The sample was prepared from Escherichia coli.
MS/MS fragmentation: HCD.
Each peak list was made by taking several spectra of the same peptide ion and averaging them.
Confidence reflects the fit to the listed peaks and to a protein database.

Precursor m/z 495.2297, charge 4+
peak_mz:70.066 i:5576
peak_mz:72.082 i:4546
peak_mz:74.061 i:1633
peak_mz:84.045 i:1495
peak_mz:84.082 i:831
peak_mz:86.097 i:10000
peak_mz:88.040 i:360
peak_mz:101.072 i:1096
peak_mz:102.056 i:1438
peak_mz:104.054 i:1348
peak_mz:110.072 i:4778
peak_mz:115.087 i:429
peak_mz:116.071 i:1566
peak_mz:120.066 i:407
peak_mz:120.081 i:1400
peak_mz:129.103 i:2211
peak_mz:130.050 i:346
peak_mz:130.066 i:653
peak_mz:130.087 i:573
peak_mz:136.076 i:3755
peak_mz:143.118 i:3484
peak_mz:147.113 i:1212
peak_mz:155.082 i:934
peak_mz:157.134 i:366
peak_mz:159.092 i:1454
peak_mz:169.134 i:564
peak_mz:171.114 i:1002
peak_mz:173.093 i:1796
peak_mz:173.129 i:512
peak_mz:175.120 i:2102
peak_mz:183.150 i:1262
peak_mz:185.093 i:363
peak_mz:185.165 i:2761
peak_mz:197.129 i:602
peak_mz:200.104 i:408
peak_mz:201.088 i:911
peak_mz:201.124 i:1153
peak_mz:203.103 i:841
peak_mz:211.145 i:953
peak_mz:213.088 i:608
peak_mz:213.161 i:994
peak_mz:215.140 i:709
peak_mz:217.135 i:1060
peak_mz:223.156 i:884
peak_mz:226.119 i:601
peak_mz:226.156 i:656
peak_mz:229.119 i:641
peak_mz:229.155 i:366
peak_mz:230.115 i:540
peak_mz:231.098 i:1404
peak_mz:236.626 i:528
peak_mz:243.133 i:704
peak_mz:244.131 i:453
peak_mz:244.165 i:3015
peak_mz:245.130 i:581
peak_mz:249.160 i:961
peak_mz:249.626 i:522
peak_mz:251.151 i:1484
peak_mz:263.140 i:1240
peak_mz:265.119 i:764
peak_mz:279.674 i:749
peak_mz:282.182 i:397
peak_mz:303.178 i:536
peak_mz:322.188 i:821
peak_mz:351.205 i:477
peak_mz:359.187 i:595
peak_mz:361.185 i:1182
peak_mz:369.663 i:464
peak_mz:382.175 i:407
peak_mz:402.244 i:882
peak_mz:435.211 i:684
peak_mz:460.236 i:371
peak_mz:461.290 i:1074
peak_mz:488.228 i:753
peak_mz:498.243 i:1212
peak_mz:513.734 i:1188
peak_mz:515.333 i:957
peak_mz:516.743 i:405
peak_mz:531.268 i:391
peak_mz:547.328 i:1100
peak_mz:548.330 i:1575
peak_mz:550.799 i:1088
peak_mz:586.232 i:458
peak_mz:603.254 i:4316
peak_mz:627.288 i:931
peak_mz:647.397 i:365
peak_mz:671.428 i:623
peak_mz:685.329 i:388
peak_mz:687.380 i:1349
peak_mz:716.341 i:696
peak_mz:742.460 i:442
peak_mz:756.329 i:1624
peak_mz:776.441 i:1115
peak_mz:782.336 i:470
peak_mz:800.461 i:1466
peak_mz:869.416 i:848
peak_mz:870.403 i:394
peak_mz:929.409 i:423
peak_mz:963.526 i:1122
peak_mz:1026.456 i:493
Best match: RMAEDLTEYLEEHGER, almost certain, 99%
Molecular formula: C82H128N24O31S
Intensity explained: 35%
Cleavages seen: 11 of 15
Species: Escherichia coli
Order taken from the database: R1-A3, T7-E8, G14-E15
Annotated peaks: 74.061 is immonium T | 84.045 is immonium E-18 | 86.097 is immonium L/I | 88.040 is immonium D | 102.056 is immonium E | 104.054 is immonium M | 110.072 is immonium H | 136.076 is immonium Y | 175.120 is y1 | 249.626 is y4^2+ | 359.187 is b3 | 361.185 is y3 | 369.663 is y6-18^2+ | 435.211 is y7^2+ | 460.236 is a4 | 488.228 is b4 | 498.243 is y4 | 516.743 is y8^2+ | 586.232 is b5-17 | 603.254 is b5 | 627.288 is y5 | 716.341 is b6 | 756.329 is y6 | 869.416 is y7 | 929.409 is b8-17